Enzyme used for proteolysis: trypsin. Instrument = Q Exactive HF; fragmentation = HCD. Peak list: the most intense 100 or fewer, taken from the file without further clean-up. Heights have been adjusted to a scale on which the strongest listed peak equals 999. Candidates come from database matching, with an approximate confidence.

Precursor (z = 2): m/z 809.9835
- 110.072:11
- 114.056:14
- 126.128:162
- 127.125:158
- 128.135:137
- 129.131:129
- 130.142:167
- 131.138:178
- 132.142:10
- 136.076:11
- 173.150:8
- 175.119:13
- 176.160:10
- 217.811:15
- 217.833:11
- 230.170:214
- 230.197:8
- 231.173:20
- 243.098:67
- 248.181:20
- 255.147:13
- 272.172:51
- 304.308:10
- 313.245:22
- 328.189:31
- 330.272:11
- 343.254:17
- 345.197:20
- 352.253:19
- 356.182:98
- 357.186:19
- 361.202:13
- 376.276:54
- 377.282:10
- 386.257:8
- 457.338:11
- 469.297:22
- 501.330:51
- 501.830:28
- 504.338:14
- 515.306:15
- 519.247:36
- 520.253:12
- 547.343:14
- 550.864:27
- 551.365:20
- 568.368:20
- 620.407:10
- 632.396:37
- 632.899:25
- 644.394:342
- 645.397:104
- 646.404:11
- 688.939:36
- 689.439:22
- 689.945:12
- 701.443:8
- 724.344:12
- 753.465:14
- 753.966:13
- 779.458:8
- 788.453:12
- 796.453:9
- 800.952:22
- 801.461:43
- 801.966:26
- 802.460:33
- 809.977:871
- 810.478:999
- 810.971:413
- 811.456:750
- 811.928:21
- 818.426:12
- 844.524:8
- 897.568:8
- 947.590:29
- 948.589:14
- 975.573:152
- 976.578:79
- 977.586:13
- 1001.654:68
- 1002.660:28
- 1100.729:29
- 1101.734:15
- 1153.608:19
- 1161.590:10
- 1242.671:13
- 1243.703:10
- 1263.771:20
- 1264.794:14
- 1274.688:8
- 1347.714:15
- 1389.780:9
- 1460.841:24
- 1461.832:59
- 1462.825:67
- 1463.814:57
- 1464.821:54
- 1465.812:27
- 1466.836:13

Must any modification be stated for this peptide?
Yes, the peptide is modified: acetylation on the N-terminus, a TMT 6/10/11-plex tag on K6 and a TMT 6/10/11-plex tag on K10.

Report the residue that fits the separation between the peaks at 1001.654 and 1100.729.
The gap is 99.075, which matches valine (V), residue mass 99.068.

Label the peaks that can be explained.
376.276 y1; 547.343 y3; 644.394 y4; 1001.654 y5; 501.330 y5++; 1100.729 y6; 550.864 y6++; 632.396 y7++; 688.939 y8++; 753.465 y9++; 114.056 b1; 243.098 b2; 356.182 b3; 519.247 b4; 975.573 b6; 1243.703 b9; 328.189 a3; 457.338 int. VK[+229.1629]; 136.076 imm Y; 230.170 tag ion; 126.128 tag reporter; 127.125 tag reporter; 128.135 tag reporter; 129.131 tag reporter; 130.142 tag reporter; 131.138 tag reporter; 132.142 tag reporter isotope; 231.173 tag ion isotope; 357.186 b3 isotope; 377.282 y1 isotope; 501.830 y5++ isotope; 520.253 b4 isotope; 551.365 y6++ isotope; 632.899 y7++ isotope; 645.397 y4 isotope; 646.404 y4 2nd isotope; 689.439 y8++ isotope; 689.945 y8++ 2nd isotope; 753.966 y9++ isotope; 976.578 b6 isotope; 977.586 b6 2nd isotope; 1002.660 y5 isotope; 1101.734 y6 isotope

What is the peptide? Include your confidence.
[+42.0106]-AELYVK[+229.1629]PGNK[+229.1629] - high

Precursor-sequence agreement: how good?
Against the calculated m/z of 809.9821, the error is +1.8 ppm.

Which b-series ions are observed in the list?
b1, b2, b3, b4, b6 and b9.